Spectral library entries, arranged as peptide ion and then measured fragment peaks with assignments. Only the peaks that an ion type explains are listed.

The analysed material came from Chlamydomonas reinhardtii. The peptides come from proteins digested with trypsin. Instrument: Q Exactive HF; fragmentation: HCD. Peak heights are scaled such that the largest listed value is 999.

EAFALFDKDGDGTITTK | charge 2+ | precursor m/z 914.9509
- m/z=129.10, rel_int=999, ann=y1-H2O+
- m/z=130.09, rel_int=578, ann=y1-NH3+
- m/z=147.11, rel_int=787, ann=y1+
- m/z=173.09, rel_int=332, ann=a2+
- m/z=183.08, rel_int=196, ann=b2-H2O+
- m/z=201.09, rel_int=851, ann=b2+
- m/z=248.16, rel_int=323, ann=y2+
- m/z=330.14, rel_int=545, ann=b3-H2O+
- m/z=331.12, rel_int=627, ann=int. GDGT
- m/z=348.16, rel_int=680, ann=b3+
- m/z=349.21, rel_int=386, ann=y3+
- m/z=401.18, rel_int=250, ann=b4-H2O+
- m/z=419.19, rel_int=227, ann=b4+
- m/z=620.36, rel_int=242, ann=y6+
- m/z=792.40, rel_int=205, ann=y8+
Match probability: 99%

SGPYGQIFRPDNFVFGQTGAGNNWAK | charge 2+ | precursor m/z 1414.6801
- m/z=218.15, rel_int=277, ann=y2+
- m/z=229.09, rel_int=129, ann=int. NN
- m/z=242.11, rel_int=217, ann=b3+
- m/z=273.14, rel_int=170, ann=int. NW-CO
- m/z=287.13, rel_int=118, ann=int. GQT
- m/z=301.13, rel_int=196, ann=int. NW
- m/z=404.23, rel_int=352, ann=y3+
- m/z=444.20, rel_int=120, ann=b5-H2O+
- m/z=518.27, rel_int=261, ann=y4+
- m/z=572.25, rel_int=179, ann=b6-H2O+
- m/z=632.32, rel_int=118, ann=y5+
- m/z=689.34, rel_int=174, ann=y6+
- m/z=817.39, rel_int=159, ann=y8+
- m/z=918.45, rel_int=162, ann=y9+
- m/z=1006.52, rel_int=407, ann=b9+
- m/z=1218.59, rel_int=999, ann=b11+
- m/z=1332.63, rel_int=200, ann=b12+
- m/z=1451.72, rel_int=311, ann=a13+
- m/z=1479.71, rel_int=185, ann=b13+
- m/z=1550.77, rel_int=663, ann=a14+
- m/z=1578.78, rel_int=410, ann=b14+
- m/z=1697.85, rel_int=471, ann=a15+
- m/z=1725.82, rel_int=381, ann=b15+
- m/z=1782.86, rel_int=181, ann=b16+
- m/z=1910.92, rel_int=175, ann=b17+
- m/z=2068.98, rel_int=160, ann=b19+
- m/z=2197.07, rel_int=139, ann=b21+
- m/z=2311.08, rel_int=128, ann=b22+
Match probability: 99%

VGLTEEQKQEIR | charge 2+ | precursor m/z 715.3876
- m/z=101.07, rel_int=125, ann=imm. Q
- m/z=102.06, rel_int=128, ann=imm. E
- m/z=112.09, rel_int=134, ann=imm. R-NH3
- m/z=129.10, rel_int=494, ann=a2+
- m/z=157.10, rel_int=182, ann=b2+
- m/z=158.09, rel_int=177, ann=y1-NH3+
- m/z=175.12, rel_int=999, ann=y1+
- m/z=203.10, rel_int=195, ann=int. TE-CO
- m/z=215.14, rel_int=136, ann=int. LT
- m/z=231.10, rel_int=222, ann=int. TE
- m/z=258.11, rel_int=194, ann=int. EQ
- m/z=271.18, rel_int=142, ann=y2-NH3+
- m/z=288.20, rel_int=600, ann=y2+
- m/z=360.14, rel_int=179, ann=int. TEE
- m/z=417.25, rel_int=173, ann=y3+
- m/z=545.30, rel_int=261, ann=y4+
- m/z=801.45, rel_int=367, ann=y6+
- m/z=930.50, rel_int=357, ann=y7+
- m/z=1059.54, rel_int=382, ann=y8+
- m/z=1160.58, rel_int=488, ann=y9+
Match probability: 99%